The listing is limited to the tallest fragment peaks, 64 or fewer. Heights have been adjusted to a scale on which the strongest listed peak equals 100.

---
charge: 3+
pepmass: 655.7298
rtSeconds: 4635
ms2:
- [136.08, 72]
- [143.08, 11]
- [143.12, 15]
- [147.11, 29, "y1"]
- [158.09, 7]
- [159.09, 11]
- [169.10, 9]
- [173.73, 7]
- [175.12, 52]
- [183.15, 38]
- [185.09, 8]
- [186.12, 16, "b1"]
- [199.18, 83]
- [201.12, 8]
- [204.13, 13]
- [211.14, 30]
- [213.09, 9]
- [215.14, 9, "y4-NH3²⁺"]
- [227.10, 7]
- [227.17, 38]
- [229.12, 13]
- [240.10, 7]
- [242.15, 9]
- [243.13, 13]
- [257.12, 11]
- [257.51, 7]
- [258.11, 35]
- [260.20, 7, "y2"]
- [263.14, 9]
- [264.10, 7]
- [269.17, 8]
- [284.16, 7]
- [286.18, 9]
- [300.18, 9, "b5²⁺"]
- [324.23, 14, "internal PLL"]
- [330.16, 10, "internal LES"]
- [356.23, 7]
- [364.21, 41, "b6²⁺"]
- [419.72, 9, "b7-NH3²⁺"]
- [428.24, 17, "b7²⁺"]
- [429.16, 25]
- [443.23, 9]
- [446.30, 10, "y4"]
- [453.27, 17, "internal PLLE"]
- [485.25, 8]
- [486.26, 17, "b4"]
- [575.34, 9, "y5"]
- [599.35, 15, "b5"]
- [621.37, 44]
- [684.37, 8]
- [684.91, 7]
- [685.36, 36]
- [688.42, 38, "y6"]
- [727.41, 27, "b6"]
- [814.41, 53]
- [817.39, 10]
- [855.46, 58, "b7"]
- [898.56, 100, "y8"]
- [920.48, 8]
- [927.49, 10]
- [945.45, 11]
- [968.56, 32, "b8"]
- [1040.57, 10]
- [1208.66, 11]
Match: [Carbamidomethyl]-KVSNLQQLVPLLESVIK 80%; alternatively K[Carbamidomethyl]VSNLQQLVPLLESVIK 10%
Source protein: Mitochondria-targeted chaperonin (CPN60_1, B7FQ72)
Species: Phaeodactylum tricornutum

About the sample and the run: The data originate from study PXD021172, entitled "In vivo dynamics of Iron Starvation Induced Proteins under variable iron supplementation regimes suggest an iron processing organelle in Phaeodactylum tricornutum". Sample source (organism): Phaeodactylum tricornutum. Experimental condition: material: cells. Proteolysis: trypsin. Measurements were performed with Q Exactive Plus as the instrument.